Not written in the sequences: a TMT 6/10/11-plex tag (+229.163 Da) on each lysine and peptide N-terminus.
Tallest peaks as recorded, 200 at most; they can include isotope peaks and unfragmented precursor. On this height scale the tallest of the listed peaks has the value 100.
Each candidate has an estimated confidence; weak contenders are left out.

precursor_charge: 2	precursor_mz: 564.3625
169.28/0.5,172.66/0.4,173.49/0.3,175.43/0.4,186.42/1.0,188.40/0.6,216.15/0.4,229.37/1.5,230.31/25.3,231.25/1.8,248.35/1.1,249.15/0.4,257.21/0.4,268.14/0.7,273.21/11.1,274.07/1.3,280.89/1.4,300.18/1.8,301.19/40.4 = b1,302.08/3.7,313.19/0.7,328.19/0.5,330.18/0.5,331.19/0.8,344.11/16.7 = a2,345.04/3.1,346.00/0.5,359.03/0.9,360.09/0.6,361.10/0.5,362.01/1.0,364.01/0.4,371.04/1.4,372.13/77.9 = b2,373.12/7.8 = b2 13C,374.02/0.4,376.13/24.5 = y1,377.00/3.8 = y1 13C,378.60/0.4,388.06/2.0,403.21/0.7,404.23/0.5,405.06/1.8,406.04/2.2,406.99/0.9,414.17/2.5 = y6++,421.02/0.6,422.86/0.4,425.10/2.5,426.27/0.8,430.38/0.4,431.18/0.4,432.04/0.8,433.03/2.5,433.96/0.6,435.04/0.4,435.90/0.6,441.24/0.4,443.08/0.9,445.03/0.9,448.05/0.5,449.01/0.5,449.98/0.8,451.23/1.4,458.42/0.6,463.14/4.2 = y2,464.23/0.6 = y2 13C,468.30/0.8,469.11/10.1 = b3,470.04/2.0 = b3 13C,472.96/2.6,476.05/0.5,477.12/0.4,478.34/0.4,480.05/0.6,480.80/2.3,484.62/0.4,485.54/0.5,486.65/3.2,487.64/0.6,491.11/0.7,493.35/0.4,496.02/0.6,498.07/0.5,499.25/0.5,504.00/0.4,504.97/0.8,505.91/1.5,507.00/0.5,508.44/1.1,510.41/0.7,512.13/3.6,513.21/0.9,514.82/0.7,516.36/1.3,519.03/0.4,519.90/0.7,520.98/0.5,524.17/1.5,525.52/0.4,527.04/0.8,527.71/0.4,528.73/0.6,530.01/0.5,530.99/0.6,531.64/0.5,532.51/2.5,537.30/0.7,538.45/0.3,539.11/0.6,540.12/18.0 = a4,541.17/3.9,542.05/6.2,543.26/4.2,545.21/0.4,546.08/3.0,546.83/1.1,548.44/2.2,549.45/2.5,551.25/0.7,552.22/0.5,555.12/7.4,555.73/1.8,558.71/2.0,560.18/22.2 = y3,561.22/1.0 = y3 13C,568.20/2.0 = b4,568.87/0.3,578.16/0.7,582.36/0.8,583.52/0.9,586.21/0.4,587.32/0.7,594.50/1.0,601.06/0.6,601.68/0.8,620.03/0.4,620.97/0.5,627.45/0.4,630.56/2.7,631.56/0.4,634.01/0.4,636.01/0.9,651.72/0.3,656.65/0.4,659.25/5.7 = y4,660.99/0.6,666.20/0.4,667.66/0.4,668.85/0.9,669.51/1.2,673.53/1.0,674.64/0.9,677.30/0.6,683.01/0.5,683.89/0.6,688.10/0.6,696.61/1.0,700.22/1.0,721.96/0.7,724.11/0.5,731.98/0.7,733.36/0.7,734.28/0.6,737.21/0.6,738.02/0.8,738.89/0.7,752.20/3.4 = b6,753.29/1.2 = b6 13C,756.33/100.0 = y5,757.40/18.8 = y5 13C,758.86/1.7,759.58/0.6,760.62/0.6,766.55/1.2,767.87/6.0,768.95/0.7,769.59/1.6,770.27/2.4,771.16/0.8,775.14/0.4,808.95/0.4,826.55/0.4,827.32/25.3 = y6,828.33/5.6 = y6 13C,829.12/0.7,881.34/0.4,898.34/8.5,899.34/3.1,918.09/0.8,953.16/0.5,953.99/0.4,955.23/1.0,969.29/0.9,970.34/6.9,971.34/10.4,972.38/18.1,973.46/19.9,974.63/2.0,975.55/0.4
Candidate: AAPVPSK
Estimated confidence: 0.98
Other candidates: none
Modifications: only the fixed ones
Precursor mass error: -1.0 ppm
Intensity explained: 58%
Backbone bonds with an ion: 6 of 6
Residues whose order the peaks leave open: none

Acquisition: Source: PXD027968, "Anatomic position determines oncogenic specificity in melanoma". Biological source: Homo sapiens. The sample: strain: WM3918; material: melanoma cells; genotype: CRKL overexpression; extract: anti-V5 immunoprecipitation; multiplexed groups: V5-tagged CRKL bait (6 replicates) and untagged CRKL control (5 replicates). The protein sample was treated with trypsin for digestion. Spectra were acquired by CID fragmentation; the instrument was Orbitrap Fusion Lumos. Low-resolution MS/MS; allow 0.5 m/z on fragment masses.